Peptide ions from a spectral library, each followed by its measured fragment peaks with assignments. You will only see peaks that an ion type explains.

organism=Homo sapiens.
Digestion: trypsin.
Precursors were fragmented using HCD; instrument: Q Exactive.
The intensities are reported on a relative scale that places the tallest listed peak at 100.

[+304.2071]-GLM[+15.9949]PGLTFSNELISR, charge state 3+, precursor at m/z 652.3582
mz[102.055]=2 imm. E
mz[112.087]=3 imm. R-NH3
mz[120.081]=17 imm. F
mz[155.081]=25 int(PG)
mz[158.092]=3 y1-NH3
mz[175.119]=13 y1
mz[201.123]=2 int(IS)
mz[202.082]=4 int(SN)
mz[215.139]=3 int(LT)
mz[221.128]=11 int(TF-CO)
mz[244.093]=5 int(NE)
mz[245.124]=5 y2-NH3
mz[249.123]=2 int(TF)
mz[262.151]=9 y2
mz[268.165]=7 int(PGL)
mz[305.214]=4 whole tag
mz[331.124]=8 int(SNE)
mz[357.177]=3 int(NEL)
mz[358.209]=2 y3-NH3
mz[362.236]=26 b1
mz[369.213]=3 int(PGLT)
mz[375.235]=6 y3
mz[444.209]=4 int(SNEL)
mz[447.325]=16 a2
mz[475.320]=100 b2
mz[478.194]=3 int(FSNE)
mz[488.319]=12 y4
mz[558.357]=21 b3-CH4SO
mz[617.362]=5 y5
mz[622.355]=52 b3
mz[712.431]=7 b5-CH4SO
mz[714.378]=2 y6-NH3
mz[731.404]=8 y6
mz[776.429]=11 b5
mz[801.412]=2 y7-NH3
mz[818.436]=25 y7
mz[965.505]=21 y8
mz[1048.543]=3 y9-H2O
mz[1066.552]=23 y9
mz[1179.636]=4 y10
mz[1236.658]=4 y11
mz[1315.702]=2 y12-H2O
mz[1333.711]=7 y12
Est. probability: 99%

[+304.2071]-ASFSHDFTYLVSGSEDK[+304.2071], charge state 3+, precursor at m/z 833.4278
mz[110.072]=50 imm. H
mz[120.081]=11 imm. F
mz[136.076]=10 imm. Y
mz[253.093]=8 int(HD)
mz[305.214]=12 whole tag
mz[340.125]=4 int(SHD)
mz[376.251]=5 b1
mz[408.718]=7 b5-H2O^2+
mz[417.725]=14 b5^2+
mz[451.320]=31 y1
mz[463.284]=6 b2
mz[466.233]=4 b6-H2O^2+
mz[475.238]=100 b6^2+
mz[548.773]=23 b7^2+
mz[566.347]=9 y2
mz[582.356]=4 a3
mz[590.291]=82 b8-H2O^2+
mz[599.296]=17 b8^2+
mz[610.352]=13 b3
mz[669.389]=4 a4
mz[671.824]=7 b9-H2O^2+
mz[677.377]=4 y3-H2O
mz[679.374]=7 b4-H2O
mz[680.828]=7 b9^2+
mz[695.391]=4 y3
mz[697.384]=28 b4
mz[782.421]=5 y4
mz[839.442]=10 y5
mz[908.460]=3 y6-H2O
mz[926.475]=20 y6
mz[949.467]=6 b6
mz[1025.544]=8 y7
mz[1138.625]=3 y8
Est. probability: 99%

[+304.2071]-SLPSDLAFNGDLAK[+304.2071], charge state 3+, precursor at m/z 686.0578
mz[120.081]=58 imm. F
mz[172.072]=9 int(NG)
mz[191.118]=6 int(AF-CO)
mz[219.113]=4 int(AF)
mz[262.119]=7 int(FN)
mz[282.108]=14 int(PSD-H2O)
mz[287.098]=7 int(NGD)
mz[300.119]=20 int(PSD)
mz[305.214]=14 whole tag
mz[319.140]=3 int(FNG)
mz[392.246]=23 b1
mz[413.202]=3 int(LPSD)
mz[434.167]=3 int(FNGD)
mz[451.320]=52 y1
mz[477.335]=8 a2
mz[487.320]=9 b2-H2O
mz[505.330]=72 b2
mz[522.357]=51 y2
mz[635.441]=17 y3
mz[671.405]=3 b4-H2O
mz[689.415]=5 b4
mz[786.431]=4 b5-H2O
mz[804.442]=100 b5
mz[807.490]=10 y5
mz[917.526]=19 b6
mz[921.533]=5 y6
mz[988.563]=21 b7
Est. probability: 99%

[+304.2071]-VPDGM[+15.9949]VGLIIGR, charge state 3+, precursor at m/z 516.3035
mz[112.087]=4 imm. R-NH3
mz[143.118]=4 int(GL-CO)
mz[158.092]=9 y1-NH3
mz[171.113]=5 int(GL)
mz[175.119]=21 y1
mz[199.180]=9 int(LI-CO)
mz[213.087]=8 int(PD)
mz[215.114]=11 y2-NH3
mz[227.175]=6 int(LI)
mz[232.140]=11 y2
mz[270.109]=7 int(PDG)
mz[270.181]=6 int(VGL)
mz[284.197]=12 int(GLI)
mz[305.214]=13 whole tag
mz[328.198]=9 y3-NH3
mz[345.224]=19 y3
mz[376.288]=23 a1
mz[404.283]=100 b1
mz[417.144]=4 int(PDGM[+15.9949])
mz[458.308]=23 y4
mz[571.392]=13 y5
mz[616.362]=10 b3
mz[628.414]=64 y6
mz[655.373]=3 b4-H2O
mz[673.383]=53 b4
mz[727.482]=20 y7
mz[756.420]=4 b5-CH4SO
mz[802.409]=4 b5-H2O
mz[820.419]=12 b5
mz[867.543]=3 y9-CH4SO
mz[1079.621]=2 y11-CH4SO
Est. probability: 99%

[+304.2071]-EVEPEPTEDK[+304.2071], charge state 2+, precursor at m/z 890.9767
mz[199.107]=8 int(PT)
mz[227.102]=10 int(EP)
mz[305.213]=28 whole tag
mz[310.138]=5 int(EPT-H2O)
mz[328.149]=4 int(EPT)
mz[406.261]=22 a1
mz[434.256]=100 b1
mz[443.177]=14 int(PTED)
mz[447.249]=5 y5^2+
mz[451.319]=63 y1
mz[505.330]=17 a2
mz[533.324]=59 b2
mz[566.346]=22 y2
mz[634.371]=22 a3
mz[662.367]=98 b3
mz[669.272]=7 int(PEPTED)
mz[695.388]=15 y3
mz[759.418]=9 b4
mz[796.436]=5 y4
mz[860.467]=13 a5
mz[875.478]=7 y5-H2O
mz[888.463]=37 b5
mz[893.488]=86 y5
mz[1004.520]=4 y6-H2O
mz[1022.532]=4 y6
mz[1086.552]=3 b7
mz[1101.575]=4 y7-H2O
mz[1119.583]=53 y7
mz[1215.607]=4 b8
mz[1230.612]=9 y8-H2O
mz[1248.624]=6 y8
mz[1330.630]=9 b9
mz[1347.693]=6 y9
Est. probability: 99%

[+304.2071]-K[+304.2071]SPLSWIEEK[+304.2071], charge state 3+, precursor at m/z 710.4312
mz[102.055]=13 imm. E
mz[159.092]=22 imm. W
mz[274.118]=13 int(SW)
mz[298.176]=10 int(SPL)
mz[305.214]=57 whole tag
mz[369.262]=19 b1^2+
mz[412.778]=40 b2^2+
mz[451.320]=100 y1
mz[517.846]=46 b4^2+
mz[552.357]=30 b5-H2O^2+
mz[561.362]=77 b5^2+
mz[562.354]=13 y2-H2O
mz[580.360]=49 y2
mz[645.397]=18 b6-H2O^2+
mz[654.402]=28 b6^2+
mz[691.394]=17 y3-H2O
mz[737.517]=29 b1
mz[775.465]=11 b8^2+
mz[822.490]=43 y4
mz[824.551]=15 b2
mz[1008.568]=18 y5
mz[1034.685]=10 b4
mz[1095.602]=21 y6
mz[1305.738]=18 y8
mz[1392.771]=11 y9
Est. probability: 99%